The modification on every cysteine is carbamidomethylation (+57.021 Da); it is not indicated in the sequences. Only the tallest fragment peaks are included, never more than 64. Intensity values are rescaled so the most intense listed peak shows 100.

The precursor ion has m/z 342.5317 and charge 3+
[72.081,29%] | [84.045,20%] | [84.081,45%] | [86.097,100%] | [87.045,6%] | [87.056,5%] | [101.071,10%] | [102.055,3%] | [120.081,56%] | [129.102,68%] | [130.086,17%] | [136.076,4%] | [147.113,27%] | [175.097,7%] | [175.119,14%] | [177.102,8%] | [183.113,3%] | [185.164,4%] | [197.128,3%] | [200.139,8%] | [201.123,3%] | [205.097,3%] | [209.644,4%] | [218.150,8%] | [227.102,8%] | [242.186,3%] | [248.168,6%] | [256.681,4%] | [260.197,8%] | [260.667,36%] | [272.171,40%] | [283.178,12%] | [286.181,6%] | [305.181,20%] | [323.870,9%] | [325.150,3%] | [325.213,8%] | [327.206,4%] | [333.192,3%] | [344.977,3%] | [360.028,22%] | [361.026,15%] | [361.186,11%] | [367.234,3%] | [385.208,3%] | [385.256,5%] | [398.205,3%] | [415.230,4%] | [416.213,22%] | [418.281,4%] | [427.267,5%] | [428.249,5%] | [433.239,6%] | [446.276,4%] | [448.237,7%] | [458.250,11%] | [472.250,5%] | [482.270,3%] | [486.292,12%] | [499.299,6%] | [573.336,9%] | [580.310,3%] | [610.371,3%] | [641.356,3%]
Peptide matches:
* LKGFFQSAK	almost certain
Molecular formula: C49H76N12O12
Mass error: +2.6 ppm
Species: Homo sapiens
What each peak is: imm. Q-NH3 at 84.045, imm. K-NH3 at 84.081, imm. L/I at 86.097, imm. Q at 101.071, imm. F at 120.081, y1-H2O at 129.102, y1-NH3 at 130.086, y1 at 147.113, y2-H2O at 200.139, y2-NH3 at 201.123, y2 at 218.150, b2 at 242.186, y3 at 305.181, internal KGF at 333.192, y4-H2O at 415.230, y4-NH3 at 416.213, a4 at 418.281, y4 at 433.239, b4 at 446.276, y8-NH3²⁺ at 448.237, y5 at 580.310

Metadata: Sample: Homo sapiens. Sample conditions: strain: HEK293T; material: cells. Digest: trypsin. Tandem mass spectra were obtained by HCD.